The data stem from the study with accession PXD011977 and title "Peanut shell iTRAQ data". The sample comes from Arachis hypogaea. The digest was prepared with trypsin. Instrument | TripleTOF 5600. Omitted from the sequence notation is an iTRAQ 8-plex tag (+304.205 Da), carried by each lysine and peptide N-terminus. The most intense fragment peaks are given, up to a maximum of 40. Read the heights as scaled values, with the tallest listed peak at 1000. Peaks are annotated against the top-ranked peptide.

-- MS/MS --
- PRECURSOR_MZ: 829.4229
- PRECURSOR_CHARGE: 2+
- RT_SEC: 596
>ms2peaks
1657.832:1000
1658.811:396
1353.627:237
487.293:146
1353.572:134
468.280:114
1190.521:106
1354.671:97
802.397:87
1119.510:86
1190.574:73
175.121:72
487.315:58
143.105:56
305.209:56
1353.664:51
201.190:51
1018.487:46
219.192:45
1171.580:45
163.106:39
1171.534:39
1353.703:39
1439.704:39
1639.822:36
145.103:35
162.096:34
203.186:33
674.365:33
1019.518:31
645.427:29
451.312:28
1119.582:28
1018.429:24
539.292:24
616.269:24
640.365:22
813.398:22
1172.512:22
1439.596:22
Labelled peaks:
y1 +R	175.121
y4 +QAI	487.293
y7 +EAD	802.397
y9 +SE	1018.487
y10 +T	1119.510
y11 +A	1190.574
b1 +Y	468.280
b3 +AT	640.365
b8	1171.534
b10-NH3	1353.627
Candidates:
- YATSEEADQAIR, 0.99
Modified residues: only the fixed ones
Elemental formula: C63[13C]7H112N19[15N]O26
Monoisotopic mass: 1656.8262 Da
Mass error: +3.1 ppm
Cleavages seen: 6 of 11
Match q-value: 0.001